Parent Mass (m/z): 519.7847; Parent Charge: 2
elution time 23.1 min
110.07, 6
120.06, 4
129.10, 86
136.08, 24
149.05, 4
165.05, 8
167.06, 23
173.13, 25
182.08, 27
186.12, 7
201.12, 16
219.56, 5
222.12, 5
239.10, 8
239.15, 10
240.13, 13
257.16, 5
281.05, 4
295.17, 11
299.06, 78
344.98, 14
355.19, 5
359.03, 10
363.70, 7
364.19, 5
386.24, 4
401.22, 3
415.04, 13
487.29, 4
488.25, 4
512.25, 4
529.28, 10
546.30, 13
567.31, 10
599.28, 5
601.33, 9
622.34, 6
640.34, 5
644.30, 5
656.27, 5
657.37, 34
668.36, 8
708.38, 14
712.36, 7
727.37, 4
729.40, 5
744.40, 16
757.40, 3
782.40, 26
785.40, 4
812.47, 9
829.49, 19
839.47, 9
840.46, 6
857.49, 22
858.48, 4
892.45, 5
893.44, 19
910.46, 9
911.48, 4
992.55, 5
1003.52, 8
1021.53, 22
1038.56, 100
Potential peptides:
1) KQNTGKSLY	near certain, 99%
Formula: C45H75N13O15; Theoretical neutral mass: 1037.5506 Da; Share of listed intensity explained: 47%; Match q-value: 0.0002; Organism: Homo sapiens; Observed mass: 1037.555 Da; Order not shown by the fragments: none
Peak annotations: {"y1+": 182.08, "y2+": 295.17, "y5+": 567.31, "y6+": 668.36, "y7+": 782.40, "y8+": 910.46, "b2+": 257.16, "b5+": 529.28, "b6+": 657.37, "b7+": 744.40, "b8+": 857.49, "y3-H2O+": 364.19, "y8-H2O+": 892.45, "y8-NH3+": 893.44, "b2-H2O+": 239.15, "b2-NH3+": 240.13, "b5-NH3+": 512.25, "b6-NH3+": 640.34, "b7-NH3+": 727.37, "b7-H2O++": 363.70, "b8-H2O+": 839.47, "b8-NH3+": 840.46, "a8+": 829.49, "p+": 1038.56, "Imm-Y": 136.08}

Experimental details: Sample: Homo sapiens. Conditions of this sample: extract: MHC class I immunoprecipitated peptides. Sample preparation did not include digestion with a protease. The measurements were made on orbitrap.